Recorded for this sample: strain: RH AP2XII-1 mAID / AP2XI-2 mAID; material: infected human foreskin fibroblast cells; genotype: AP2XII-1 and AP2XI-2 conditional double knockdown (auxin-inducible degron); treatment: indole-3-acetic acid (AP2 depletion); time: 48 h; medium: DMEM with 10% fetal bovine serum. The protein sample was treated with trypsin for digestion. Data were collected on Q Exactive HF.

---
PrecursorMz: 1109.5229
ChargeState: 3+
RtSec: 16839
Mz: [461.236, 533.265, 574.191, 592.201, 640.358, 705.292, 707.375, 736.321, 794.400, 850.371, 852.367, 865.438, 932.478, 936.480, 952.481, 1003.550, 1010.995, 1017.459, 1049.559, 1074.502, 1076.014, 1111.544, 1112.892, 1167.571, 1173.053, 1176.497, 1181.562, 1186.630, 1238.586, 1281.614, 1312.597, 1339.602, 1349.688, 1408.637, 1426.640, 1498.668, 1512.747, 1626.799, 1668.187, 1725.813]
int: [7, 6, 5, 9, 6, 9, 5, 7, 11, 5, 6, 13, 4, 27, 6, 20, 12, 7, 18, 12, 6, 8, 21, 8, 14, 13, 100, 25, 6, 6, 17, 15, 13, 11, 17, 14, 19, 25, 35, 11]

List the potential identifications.
1) SDSAC(+57.02)AIFIPDEHSAVNYYHLAASFVDQAK, probability 99%

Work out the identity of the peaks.
461.236: y4; 574.191: b6-H2O; 592.201: b6; 705.292: b7; 707.375: y6; 794.400: y7; 852.367: b8; 865.438: y8; 936.480: y9; 1010.995: y18++; 1049.559: y10; 1173.053: y21-NH3++; 1181.562: y21++; 1186.630: y11; 1349.688: y12; 1512.747: y13; 1626.799: y14